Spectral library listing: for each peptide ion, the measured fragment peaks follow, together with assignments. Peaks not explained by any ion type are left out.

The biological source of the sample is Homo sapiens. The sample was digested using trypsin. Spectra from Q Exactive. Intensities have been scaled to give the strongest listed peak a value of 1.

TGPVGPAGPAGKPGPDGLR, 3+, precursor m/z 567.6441
(127.087,0.28) (int(GP-CO));
(129.103,0.40) (int(VG-CO));
(131.082,0.07) (a2);
(141.103,0.10) (int(PA-CO));
(155.082,0.41) (int(GP));
(157.098,0.05) (int(VG));
(158.093,0.05) (y1-NH3);
(159.077,0.08) (b2);
(169.098,0.10) (int(PA));
(169.134,0.69) (int(PV-CO));
(175.120,0.16) (y1);
(186.124,0.26) (int(GK));
(197.129,0.10) (int(PV));
(226.119,0.24) (int(GPA));
(226.156,0.06) (int(KP));
(238.119,0.07) (b3-H2O);
(254.151,0.11) (int(GPV));
(256.130,0.16) (b3);
(283.141,0.14) (int(GPAG));
(345.226,0.42) (y3);
(354.214,0.12) (int(PAGK));
(356.194,0.08) (y7^2+);
(394.210,0.09) (b5-H2O);
(411.236,0.09) (y8-H2O^2+);
(451.231,0.08) (int(PAGPAG));
(479.263,0.06) (int(PVGPAG));
(532.798,0.13) (y11^2+);
(557.309,0.06) (y5);
(561.309,0.19) (y12^2+);
(596.827,0.08) (y13^2+);
(614.328,0.11) (y6);
(636.349,0.06) (y14-H2O^2+);
(645.354,0.17) (y14^2+);
(673.865,0.27) (y15^2+);
(711.380,1.00) (y7);
(839.474,0.05) (y8);
(896.497,0.14) (y9);
(967.534,0.08) (y10);
(1064.586,0.12) (y11);
(1121.613,0.11) (y12);
(1192.645,0.08) (y13)
ID confidence: 0.99

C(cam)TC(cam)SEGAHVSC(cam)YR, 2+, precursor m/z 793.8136
(110.072,0.39) (imm. H);
(133.044,0.71) (a1);
(175.120,0.43) (y1);
(234.091,0.76) (a2);
(244.076,0.20) (b2-H2O);
(262.086,0.59) (b2);
(266.125,0.21) (int(GAH));
(404.107,0.32) (b3-H2O);
(411.191,0.21) (y6^2+);
(585.247,1.00) (y4);
(663.272,0.21) (y11^2+);
(684.315,0.62) (y5);
(821.376,0.85) (y6);
(892.411,0.21) (y7);
(903.306,0.18) (b8);
(949.435,0.91) (y8);
(1078.472,0.45) (y9);
(1165.510,0.48) (y10);
(1325.544,0.40) (y11)
ID confidence: 0.99